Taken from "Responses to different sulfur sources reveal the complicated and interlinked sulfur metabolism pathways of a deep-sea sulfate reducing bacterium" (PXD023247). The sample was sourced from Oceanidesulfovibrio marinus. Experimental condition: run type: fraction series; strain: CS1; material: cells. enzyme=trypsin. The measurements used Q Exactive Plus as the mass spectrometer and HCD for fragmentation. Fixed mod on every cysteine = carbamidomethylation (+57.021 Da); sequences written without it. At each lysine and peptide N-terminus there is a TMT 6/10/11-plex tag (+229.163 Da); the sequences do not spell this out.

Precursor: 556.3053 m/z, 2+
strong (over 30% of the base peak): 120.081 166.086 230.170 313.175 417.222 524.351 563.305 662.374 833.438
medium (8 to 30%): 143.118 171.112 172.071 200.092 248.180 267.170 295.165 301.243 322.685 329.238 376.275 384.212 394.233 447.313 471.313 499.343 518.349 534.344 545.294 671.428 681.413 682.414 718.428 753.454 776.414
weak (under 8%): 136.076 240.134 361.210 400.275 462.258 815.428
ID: MTTVNGLF (prob. 0.99)
Modifications: only the fixed ones
Precursor error: +1.3 ppm
Backbone bonds with an ion: 7 of 7
Taxon: Oceanidesulfovibrio marinus
Observed mass: 1110.596 Da
Peptide ends: one end was not made by the enzyme
Order taken from the database: none
Annotated peaks:
- 120.081: immonium F
- 143.118: GL-CO internal
- 166.086: y(1)
- 171.112: GL internal
- 172.071: NG internal
- 230.170: cleaved tag
- 361.210: b(1)
- 462.258: b(2)
- 545.294: b(3)-H2O
- 563.305: b(3)
- 662.374: b(4)
- 776.414: b(5)
- 815.428: b(6)-H2O
- 833.438: b(6)